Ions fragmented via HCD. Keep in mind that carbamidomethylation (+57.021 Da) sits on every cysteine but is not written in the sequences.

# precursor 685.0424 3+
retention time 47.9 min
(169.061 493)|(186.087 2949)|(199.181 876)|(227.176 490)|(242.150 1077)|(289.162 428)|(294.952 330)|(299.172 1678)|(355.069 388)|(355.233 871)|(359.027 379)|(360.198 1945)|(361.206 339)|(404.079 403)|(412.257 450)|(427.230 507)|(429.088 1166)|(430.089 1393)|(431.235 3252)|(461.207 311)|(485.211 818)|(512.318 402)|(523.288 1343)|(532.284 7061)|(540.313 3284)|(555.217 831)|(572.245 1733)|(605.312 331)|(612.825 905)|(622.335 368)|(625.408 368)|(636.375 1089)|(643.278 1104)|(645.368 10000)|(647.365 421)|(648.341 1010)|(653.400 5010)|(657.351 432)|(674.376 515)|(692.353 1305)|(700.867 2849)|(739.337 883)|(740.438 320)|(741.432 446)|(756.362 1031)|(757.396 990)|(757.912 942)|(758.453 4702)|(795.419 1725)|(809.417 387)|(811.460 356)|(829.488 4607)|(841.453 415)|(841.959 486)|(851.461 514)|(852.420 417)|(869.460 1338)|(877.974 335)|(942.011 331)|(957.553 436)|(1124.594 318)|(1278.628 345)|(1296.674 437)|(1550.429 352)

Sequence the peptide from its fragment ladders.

The uncharged mass of the precursor at m/z 685.0424 (3+) is 2052.105 Da.

y series, read from the C-terminus, starting from water plus a proton (19.018):
y2 289.162: +270.144 = possibly N + R (order not shown)
y3 360.198: +71.036 = A
y4 431.235: +71.037 = A
y5 532.284: +101.049 = T
y6 645.368: +113.084 = L/I
y7 758.453: +113.085 = L/I
y8 829.488: +71.035 = A
y9 957.553: +128.065 = Q
From the last y ion up to MH+: 1095.56 = an unassigned stretch

b fragments, read from the N-terminus, starting with one proton (1.007):
b2 186.087: +185.080 = possibly A + N, or G + Q (order not shown)
b3 299.172: +113.085 = L/I
b4 427.230: +128.058 = Q
b5 540.313: +113.083 = L/I
b6 653.400: +113.087 = L/I
b7 740.438: +87.038 = S
b8 811.460: +71.022 = A

Given the precursor mass, the b ion at 811.460 and the y ion at 957.553 break bonds that are 285.11 apart: an unassigned stretch

That gives (185.080 Da)LQLLSA(285.11 Da)QALLTAA(270.144 Da); these steps do not settle the rest. Mass does not tell L from I, so L stands for either.

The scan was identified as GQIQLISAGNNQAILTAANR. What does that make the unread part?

GQ weighs 185.080, for the gap of 185.080.
GNN weighs 285.107, for the gap of 285.11.
NR weighs 270.144, for the gap of 270.144.
Peptide mass: 2052.108 Da (calculated).

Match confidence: 0.99
Peak assignments: y6 = 645.368; y5 = 532.284; b6 = 653.400; y7 = 758.453; y8 = 829.488; b5 = 540.313; y4 = 431.235; b2 = 186.087; y14^2+ = 700.867; y3 = 360.198; b3 = 299.172; b5-NH3 = 523.288; y17-NH3^2+ = 869.460; y14-NH3^2+ = 692.353; b6-NH3 = 636.375; int. QI = 242.150; y13-H2O^2+ = 648.341; y12-H2O^2+ = 612.825; int. LI-CO = 199.181; int. IQL = 355.233; b9-NH3 = 851.461; b4 = 427.230; b2-NH3 = 169.061; int. LI = 227.176; y7-NH3 = 741.432; y13-NH3 = 1296.674; y9 = 957.553; y13^2+ = 657.351; y2 = 289.162; a5 = 512.318; a6 = 625.408; b8 = 811.460; y17^2+ = 877.974; b7 = 740.438